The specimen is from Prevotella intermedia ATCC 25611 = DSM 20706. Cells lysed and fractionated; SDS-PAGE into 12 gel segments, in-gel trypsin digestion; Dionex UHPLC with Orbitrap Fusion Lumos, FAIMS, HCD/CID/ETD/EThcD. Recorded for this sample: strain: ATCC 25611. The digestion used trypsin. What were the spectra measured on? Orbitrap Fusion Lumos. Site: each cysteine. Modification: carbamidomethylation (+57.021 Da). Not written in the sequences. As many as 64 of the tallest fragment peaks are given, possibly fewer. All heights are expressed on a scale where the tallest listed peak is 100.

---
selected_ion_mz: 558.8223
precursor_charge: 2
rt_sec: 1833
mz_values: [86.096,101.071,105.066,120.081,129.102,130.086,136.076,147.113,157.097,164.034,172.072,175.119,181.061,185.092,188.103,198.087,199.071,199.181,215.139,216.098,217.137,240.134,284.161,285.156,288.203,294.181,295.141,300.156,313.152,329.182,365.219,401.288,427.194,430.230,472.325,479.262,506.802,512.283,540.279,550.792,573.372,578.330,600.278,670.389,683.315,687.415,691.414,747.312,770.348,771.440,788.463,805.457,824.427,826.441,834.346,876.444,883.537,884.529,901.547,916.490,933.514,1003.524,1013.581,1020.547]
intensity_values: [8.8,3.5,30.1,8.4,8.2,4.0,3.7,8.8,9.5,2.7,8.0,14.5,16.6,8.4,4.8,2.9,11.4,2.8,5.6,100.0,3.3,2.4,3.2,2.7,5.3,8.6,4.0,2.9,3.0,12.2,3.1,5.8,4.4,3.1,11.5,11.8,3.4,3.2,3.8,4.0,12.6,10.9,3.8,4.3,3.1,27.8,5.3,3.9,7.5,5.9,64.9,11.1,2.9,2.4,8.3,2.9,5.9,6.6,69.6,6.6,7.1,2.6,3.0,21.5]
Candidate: SQLTNTALLR 99%
Mods: none
Monoisotopic mass: 1115.6299 Da
Error: +0.2 ppm
Bond coverage: 8 of 9
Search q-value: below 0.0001
Residues whose order the peaks leave open: S1-Q2
Labelled peaks: 86.096 imm(L/I), 101.071 imm(Q), 175.119 y1, 188.103 a2, 198.087 b2-18, 199.071 b2-17, 215.139 int. LT, 216.098 b2, 288.203 y2, 329.182 b3, 401.288 y3, 430.230 b4, 472.325 y4, 573.372 y5, 670.389 y6-17, 687.415 y6, 771.440 y7-17, 788.463 y7, 883.537 y8-18, 884.529 y8-17, 901.547 y8
Likely co-fragmented peptide: KYFTVGAGFK [z=2] - 147.113 y1, 294.181 y2, 479.262 y5, 540.279 b4, 578.330 y6, 824.427 b8, 826.441 y8